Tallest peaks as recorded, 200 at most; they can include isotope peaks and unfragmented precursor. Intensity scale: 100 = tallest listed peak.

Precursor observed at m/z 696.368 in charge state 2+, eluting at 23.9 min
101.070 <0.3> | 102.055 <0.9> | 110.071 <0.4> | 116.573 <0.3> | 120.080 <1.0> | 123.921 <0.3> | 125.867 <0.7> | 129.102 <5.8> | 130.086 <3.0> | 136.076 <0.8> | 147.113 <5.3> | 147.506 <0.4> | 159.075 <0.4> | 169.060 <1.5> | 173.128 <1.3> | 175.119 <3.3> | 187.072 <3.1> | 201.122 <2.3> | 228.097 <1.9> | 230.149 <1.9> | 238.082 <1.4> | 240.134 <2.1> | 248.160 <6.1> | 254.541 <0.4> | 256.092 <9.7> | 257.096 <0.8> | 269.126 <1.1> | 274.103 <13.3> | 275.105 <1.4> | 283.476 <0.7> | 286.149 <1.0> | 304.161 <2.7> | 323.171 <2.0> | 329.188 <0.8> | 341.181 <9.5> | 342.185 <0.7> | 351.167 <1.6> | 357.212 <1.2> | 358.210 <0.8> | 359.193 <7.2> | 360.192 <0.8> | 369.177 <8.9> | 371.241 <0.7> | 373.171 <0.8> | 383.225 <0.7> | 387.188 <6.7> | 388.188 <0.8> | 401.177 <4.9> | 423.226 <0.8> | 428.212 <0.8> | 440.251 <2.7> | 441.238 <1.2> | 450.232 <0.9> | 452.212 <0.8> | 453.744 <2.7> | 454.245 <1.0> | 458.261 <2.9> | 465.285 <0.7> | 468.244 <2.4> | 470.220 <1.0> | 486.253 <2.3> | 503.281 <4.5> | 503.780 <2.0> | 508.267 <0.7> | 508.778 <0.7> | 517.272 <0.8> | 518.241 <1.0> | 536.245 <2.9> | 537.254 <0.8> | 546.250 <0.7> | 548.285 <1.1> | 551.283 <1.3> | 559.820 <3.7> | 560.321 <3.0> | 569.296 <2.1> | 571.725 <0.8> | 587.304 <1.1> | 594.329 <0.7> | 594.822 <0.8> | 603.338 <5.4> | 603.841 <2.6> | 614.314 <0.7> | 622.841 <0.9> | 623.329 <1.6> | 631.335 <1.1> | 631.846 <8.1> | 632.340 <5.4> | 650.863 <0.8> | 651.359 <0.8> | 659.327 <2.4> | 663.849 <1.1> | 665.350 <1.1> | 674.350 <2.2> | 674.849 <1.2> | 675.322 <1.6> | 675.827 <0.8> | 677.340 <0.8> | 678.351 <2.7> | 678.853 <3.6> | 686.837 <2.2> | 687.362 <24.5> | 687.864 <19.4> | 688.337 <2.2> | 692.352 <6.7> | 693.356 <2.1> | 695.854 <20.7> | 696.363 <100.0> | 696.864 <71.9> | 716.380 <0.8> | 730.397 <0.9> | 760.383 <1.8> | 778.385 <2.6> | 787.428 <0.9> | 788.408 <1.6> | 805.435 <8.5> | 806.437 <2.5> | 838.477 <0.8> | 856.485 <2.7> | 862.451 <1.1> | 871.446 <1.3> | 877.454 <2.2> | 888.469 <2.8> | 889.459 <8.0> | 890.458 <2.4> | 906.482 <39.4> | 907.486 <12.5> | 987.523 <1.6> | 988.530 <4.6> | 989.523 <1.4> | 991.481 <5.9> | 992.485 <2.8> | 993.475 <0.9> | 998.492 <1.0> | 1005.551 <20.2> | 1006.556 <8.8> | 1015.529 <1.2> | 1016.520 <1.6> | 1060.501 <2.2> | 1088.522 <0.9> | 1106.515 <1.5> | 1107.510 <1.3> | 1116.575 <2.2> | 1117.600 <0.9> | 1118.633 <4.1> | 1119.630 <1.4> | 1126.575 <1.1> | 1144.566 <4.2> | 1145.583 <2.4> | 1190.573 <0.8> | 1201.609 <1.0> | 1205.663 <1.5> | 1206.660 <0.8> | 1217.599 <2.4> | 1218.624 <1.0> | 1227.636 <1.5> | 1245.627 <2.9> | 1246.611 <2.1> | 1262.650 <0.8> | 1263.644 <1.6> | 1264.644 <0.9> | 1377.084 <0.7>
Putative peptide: EGSLVTLRC(+57.02)QTK [99%]
Modified residues: carbamidomethylation on C9
Calculated monoisotopic mass: 1390.7238 Da
Share of listed intensity explained: 50%
Cleavages seen: 11 of 11
Identified fragments: 101.070 [imm. Q], 102.055 [a1], 129.102 [y1-H2O], 130.086 [y1-NH3], 147.113 [y1], 159.075 [a2], 169.060 [b2-H2O], 173.128 [internal SL-CO], 187.072 [b2], 201.122 [internal SL], 230.149 [y2-H2O], 248.160 [y2], 256.092 [b3-H2O], 257.096 [b3-H2O iso1], 274.103 [b3], 275.105 [b3 iso1], 357.212 [internal GSLV], 358.210 [y3-H2O], 359.193 [y3-NH3], 360.192 [y3-NH3 iso1], 369.177 [b4-H2O], 371.241 [internal TLR], 387.188 [b4], 388.188 [b4 iso1], 453.744 [y7^2+], 454.245 [y7^2+ iso1], 458.261 [a5], 468.244 [b5-H2O], 486.253 [b5], 503.281 [y8^2+], 503.780 [y8^2+ iso1], 518.241 [y4-H2O], 536.245 [y4], 559.820 [y9^2+], 560.321 [y9^2+ iso1], 569.296 [b6-H2O], 587.304 [b6], 594.329 [y10-H2O^2+], 594.822 [y10-NH3^2+], 603.338 [y10^2+], 603.841 [y10^2+ iso1], 614.314 [b11-H2O^2+], 622.841 [y11-H2O^2+], 623.329 [y11-NH3^2+], 631.846 [y11^2+], 675.322 [y5-NH3], 687.362 [prec-H2O^2+], 687.864 [prec-H2O^2+ iso1], 692.352 [y5], 693.356 [y5 iso1], 787.428 [y6-H2O], 788.408 [y6-NH3], 805.435 [y6], 806.437 [y6 iso1], 838.477 [b8-H2O], 856.485 [b8], 888.469 [y7-H2O], 889.459 [y7-NH3], 890.458 [y7-NH3 iso1], 906.482 [y7], 907.486 [y7 iso1], 988.530 [y8-NH3], 1005.551 [y8], 1006.556 [y8 iso1], 1016.520 [b9], 1116.575 [a10], 1118.633 [y9], 1119.630 [y9 iso1], 1126.575 [b10-H2O], 1144.566 [b10], 1205.663 [y10], 1206.660 [y10 iso1], 1245.627 [b11]

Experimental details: Sample details: run type: standard. For these spectra the fragmentation method was HCD. These are synthetic peptides, not a digest.